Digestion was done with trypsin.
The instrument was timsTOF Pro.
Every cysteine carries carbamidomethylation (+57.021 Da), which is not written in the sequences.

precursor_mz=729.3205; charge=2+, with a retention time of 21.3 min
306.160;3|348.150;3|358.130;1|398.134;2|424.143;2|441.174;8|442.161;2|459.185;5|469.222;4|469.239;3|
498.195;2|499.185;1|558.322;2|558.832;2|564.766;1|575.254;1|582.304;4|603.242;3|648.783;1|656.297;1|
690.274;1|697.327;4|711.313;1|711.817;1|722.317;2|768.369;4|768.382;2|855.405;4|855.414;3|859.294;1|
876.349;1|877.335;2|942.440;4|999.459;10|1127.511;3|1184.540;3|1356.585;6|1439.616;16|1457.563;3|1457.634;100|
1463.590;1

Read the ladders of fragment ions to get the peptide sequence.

Since the precursor at m/z 729.3205 has charge 2+, its neutral mass is 1456.626 Da.

Stepping through the y ions from the C-terminus, beginning from water plus a proton (19.018):
y2 306.160: +287.142 = a gap that fits M + R, or T + W (order open)
y3 469.222: +163.062 = Y
y4 582.304: +113.082 = L/I
y5 697.327: +115.023 = D
y6 768.369: +71.042 = A
y7 855.405: +87.036 = S
y8 942.440: +87.035 = S
y9 999.459: +57.019 = G
y10 1127.511: +128.052 = Q
y11 1184.540: +57.029 = G
y13 1356.585: +172.045 = a gap that fits D + G (order open)
MH+ - last y ion: 101.05 = T

Reading the b ions from the N-terminus, with a proton (1.007) as the start:
b(n) 459.185: +458.178 = an open gap
b(n) 603.242: +144.057 = a gap that fits G + S (order open)
b(n) 690.274: +87.032 = S
b(n) 876.349: +186.075 = a gap that fits W, or A + D, or E + G (order open)

These steps get as far as T<gap 172.045>GQGSSADLY<gap 287.142>, leaving the gaps open. Any L could be I.

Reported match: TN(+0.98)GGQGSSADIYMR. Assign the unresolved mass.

N(+0.98)G weighs 172.048, for the gap of 172.045.
MR weighs 287.142, for the gap of 287.142.
Calculated mass 1456.625 Da; observed 1456.626 Da.

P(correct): 98%
Matched peaks: {"y2": 306.160, "y3": 469.222, "y4": 582.304, "y5": 697.327, "y6": 768.369, "y7": 855.405, "y8": 942.440, "y9": 999.459, "y10": 1127.511, "y11": 1184.540, "y13": 1356.585, "b5": 459.185, "b7": 603.242, "b8": 690.274, "b10": 876.349, "b5-18": 441.174, "b5-17": 442.161, "b6-18": 498.195, "b6-17": 499.185, "b10-17": 859.294, "p": 1457.634}